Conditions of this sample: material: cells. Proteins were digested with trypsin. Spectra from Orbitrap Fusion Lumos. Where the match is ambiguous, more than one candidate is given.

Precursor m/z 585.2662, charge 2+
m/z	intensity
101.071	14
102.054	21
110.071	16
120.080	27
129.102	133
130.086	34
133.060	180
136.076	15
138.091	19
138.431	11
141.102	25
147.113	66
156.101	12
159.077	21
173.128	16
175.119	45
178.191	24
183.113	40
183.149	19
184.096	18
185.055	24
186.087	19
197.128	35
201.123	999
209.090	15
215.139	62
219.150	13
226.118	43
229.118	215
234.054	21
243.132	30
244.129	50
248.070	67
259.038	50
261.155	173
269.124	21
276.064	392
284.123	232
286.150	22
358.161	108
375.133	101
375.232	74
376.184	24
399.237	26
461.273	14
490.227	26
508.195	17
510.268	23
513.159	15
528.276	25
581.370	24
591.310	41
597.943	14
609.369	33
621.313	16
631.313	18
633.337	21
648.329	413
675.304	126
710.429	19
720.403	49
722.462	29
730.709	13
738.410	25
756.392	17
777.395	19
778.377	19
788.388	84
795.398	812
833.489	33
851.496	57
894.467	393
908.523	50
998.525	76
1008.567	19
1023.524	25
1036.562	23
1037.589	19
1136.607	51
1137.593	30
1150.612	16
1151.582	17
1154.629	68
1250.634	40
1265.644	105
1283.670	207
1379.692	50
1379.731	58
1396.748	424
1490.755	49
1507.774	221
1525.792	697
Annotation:
mz,ion
175.119,y1 +R
375.232,y3 +SL
591.310,y5 +TD
648.329,y6 +G
795.398,y7 +F
894.467,y8 +V
276.064,b2 +DC(cam)
375.133,b3 +V
777.395,y7-H2O
778.377,y7-NH3
248.070,a2
120.080,imm F
Rank 1: DC(cam)VFGTDSLR
Probability correct: 0.99
Alternatives: none found
Modifications: carbamidomethylation on C2
Precursor mass error: -0.4 ppm
Intensity explained: 29%
Measured neutral mass: 1168.518 Da
Residues whose order the peaks leave open: D1-C2, T6-D7, S8-L9